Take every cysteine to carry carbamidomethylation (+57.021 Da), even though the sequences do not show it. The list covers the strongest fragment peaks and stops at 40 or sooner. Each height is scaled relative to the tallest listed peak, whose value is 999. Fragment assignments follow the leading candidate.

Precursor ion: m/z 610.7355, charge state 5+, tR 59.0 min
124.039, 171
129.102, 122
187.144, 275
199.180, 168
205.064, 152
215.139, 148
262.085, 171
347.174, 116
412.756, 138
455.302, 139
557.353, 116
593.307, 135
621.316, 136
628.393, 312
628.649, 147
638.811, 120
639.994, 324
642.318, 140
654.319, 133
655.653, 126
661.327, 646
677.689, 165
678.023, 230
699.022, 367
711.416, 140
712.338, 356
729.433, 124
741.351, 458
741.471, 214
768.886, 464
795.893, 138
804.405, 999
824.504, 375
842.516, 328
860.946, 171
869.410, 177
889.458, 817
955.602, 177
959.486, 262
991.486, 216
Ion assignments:
- 654.32: y5
- 741.35: y6
- 869.41: y7
- 638.81: y10 2+
- 712.34: y11 2+
- 768.89: y12 2+
- 804.41: y13 2+
- 860.95: y14 2+
- 889.46: y15 2+
- 593.31: y15 3+
- 642.32: y16 3+
- 991.49: y17 2+
- 661.33: y17 3+
- 699.02: y18 3+
- 557.35: b5
- 741.47: b7
- 842.52: b8
- 955.60: b9
- 795.89: y13-NH3 2+
- 959.49: y17-CH4SO 2+
- 824.50: b8-H2O
- 412.76: b8-H2O 2+
- 187.14: int LT-CO
- 205.06: int GM(ox)
- 215.14: int LT
- 262.09: int GM(ox)G
Shortlist:
  MAKLIALTLLGM(ox)GLALFRNHQSSYQTR (confident, 99%)
Error: +1.5 ppm
Matched intensity: 76%
Cleavages seen: 15 of 26
Source protein: Serum paraoxonase/arylesterase 1 (PON1, P27169)
Location: 1-27
Precursor neutral mass: 3048.641 Da

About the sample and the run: Organism(s): Homo sapiens. The enzyme used for digestion was trypsin. Tandem mass spectra were obtained by HCD.